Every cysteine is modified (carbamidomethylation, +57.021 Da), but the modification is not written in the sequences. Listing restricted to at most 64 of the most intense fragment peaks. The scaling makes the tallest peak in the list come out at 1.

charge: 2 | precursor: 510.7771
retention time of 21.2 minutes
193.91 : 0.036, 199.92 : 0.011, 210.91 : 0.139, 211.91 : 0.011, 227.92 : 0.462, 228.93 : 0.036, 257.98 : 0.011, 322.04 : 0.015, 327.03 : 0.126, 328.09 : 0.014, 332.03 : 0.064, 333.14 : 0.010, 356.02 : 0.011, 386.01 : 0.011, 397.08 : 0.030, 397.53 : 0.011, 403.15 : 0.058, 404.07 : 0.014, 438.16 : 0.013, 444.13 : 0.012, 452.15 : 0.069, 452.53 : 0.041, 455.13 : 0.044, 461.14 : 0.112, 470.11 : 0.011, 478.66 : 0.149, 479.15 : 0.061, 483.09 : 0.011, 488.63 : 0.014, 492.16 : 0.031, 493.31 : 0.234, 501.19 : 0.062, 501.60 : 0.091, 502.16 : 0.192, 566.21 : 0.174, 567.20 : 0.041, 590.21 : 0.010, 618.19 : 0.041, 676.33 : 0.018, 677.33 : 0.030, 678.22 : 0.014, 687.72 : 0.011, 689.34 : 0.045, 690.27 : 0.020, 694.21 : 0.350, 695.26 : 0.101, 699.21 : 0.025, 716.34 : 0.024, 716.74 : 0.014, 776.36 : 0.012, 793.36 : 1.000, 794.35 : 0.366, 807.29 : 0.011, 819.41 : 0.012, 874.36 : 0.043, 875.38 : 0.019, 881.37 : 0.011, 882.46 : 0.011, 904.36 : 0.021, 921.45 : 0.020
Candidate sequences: {"VQVQYAGQK": 0.99}
Mods: none
Formula: C45H73N13O14
Calculated mass: 1019.5400 Da
Error: -0.3 ppm
Explained intensity: 73%
Residues the ladder does not order: G7-Q8
Peak identities:
| m/z | ion |
|---|---|
| 332.03 | y3 |
| 403.15 | y4 |
| 566.21 | y5 |
| 694.21 | y6 |
| 793.36 | y7 |
| 397.08 | y7(2+) |
| 921.45 | y8 |
| 461.14 | y8(2+) |
| 227.92 | b2 |
| 327.03 | b3 |
| 455.13 | b4 |
| 618.19 | b5 |
| 689.34 | b6 |
| 874.36 | b8 |
| 904.36 | y8-NH3 |
| 210.91 | b2-NH3 |
| 501.60 | precursor-H2O(2+) |
| 404.07 | y4 M+1 |
| 567.20 | y5 M+1 |
| 690.27 | b6 M+1 |
| 695.26 | y6 M+1 |
| 794.35 | y7 M+1 |
| 875.38 | b8 M+1 |

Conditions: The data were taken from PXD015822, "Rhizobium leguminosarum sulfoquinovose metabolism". The sample under study is from Rhizobium cf. leguminosarum. Sample details: material: whole cell lysate; treatment: sulfoquinovose. Proteins were cut into peptides with trypsin. Note that the data were acquired on LTQ Orbitrap Elite with CID fragmentation. Fragment masses are of low resolution, good to about 0.5 m/z.